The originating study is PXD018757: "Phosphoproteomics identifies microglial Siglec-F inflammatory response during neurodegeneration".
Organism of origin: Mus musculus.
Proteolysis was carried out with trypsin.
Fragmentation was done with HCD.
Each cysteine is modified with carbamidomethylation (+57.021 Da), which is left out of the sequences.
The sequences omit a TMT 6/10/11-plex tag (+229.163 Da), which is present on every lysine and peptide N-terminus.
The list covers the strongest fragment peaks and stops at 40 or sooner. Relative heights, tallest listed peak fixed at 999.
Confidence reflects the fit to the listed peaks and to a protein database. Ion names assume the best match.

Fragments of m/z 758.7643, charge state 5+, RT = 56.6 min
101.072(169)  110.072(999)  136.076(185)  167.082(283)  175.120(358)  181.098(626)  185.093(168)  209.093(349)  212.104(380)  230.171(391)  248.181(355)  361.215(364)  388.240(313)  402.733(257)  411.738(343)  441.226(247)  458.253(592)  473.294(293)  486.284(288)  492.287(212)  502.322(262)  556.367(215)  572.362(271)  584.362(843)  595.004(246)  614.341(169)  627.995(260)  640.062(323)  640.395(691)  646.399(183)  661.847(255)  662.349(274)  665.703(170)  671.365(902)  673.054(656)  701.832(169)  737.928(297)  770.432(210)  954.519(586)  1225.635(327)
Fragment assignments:
H immonium	110.072
int SP-H2O	167.082
y1	175.120
int SP	185.093
int PN	212.104
whole tag	230.171
b5²⁺	361.215
b2	388.240
b6-H3PO4²⁺	402.733
y3-NH3	441.226
y3	458.253
a4	556.367
b4	584.362
y5	614.341
y13²⁺	661.847
y13²⁺+i	662.349
y6	671.365
b10-H3PO4²⁺	737.928
y7	770.432
y9	954.519
y12	1225.635
Possible sequences:
* GTPVHT[+79.9663]PKESPAGT[+79.9663]PNPT[+79.9663]PPSSPSVGGVPWR (prob. 35%)
* GTPVHTPKES[+79.9663]PAGT[+79.9663]PNPT[+79.9663]PPSSPSVGGVPWR (prob. 30%)
* GTPVHT[+79.9663]PKES[+79.9663]PAGT[+79.9663]PNPTPPSSPSVGGVPWR (prob. 10%)
* GTPVHT[+79.9663]PKES[+79.9663]PAGTPNPT[+79.9663]PPSSPSVGGVPWR (prob. 5%)
Localization is not certain.
Measured neutral mass: 3788.785 Da